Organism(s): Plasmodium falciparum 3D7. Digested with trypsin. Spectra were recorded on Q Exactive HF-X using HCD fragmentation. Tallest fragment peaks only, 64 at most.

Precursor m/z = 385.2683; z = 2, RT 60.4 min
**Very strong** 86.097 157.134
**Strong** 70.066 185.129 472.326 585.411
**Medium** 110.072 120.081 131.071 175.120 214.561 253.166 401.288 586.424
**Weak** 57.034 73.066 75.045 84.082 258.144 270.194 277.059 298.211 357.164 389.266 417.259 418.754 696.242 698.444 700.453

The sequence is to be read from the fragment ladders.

From precursor m/z 385.2683 and charge 2+, the neutral mass comes to 768.522 Da.

y series from the C-terminal end, starting value H2O + H+ (19.018):
y1 175.120: +156.102 = R
y3 401.288: +226.168 = perhaps L/I + L/I
y4 472.326: +71.038 = A
y5 585.411: +113.085 = L/I
Step from the final y ion to the whole peptide (MH+): 184.12 = a gap (could be A + L/I, in either order)

b series (read from the N-terminus; start 1.007, a proton):
b2 185.129: +184.122 = a gap (could be A + L/I, in either order)
b3 298.211: +113.082 = L/I

These steps get as far as [184.122 Da]LA[226.168 Da]R, leaving the gaps open. Mass does not tell L from I, so L stands for either.

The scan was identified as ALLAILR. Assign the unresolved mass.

184.122: AL, 184.121 by calculation
226.168: IL, 226.168 by calculation
The peptide's calculated mass is 768.522 Da.

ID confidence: strong, 90%
Assigned peaks: immonium L/I = 86.097, a2+ = 157.134, y1+ = 175.120, b2+ = 185.129, y2-H2O+ = 270.194, b3+ = 298.211, y3+ = 401.288, y4+ = 472.326, y5+ = 585.411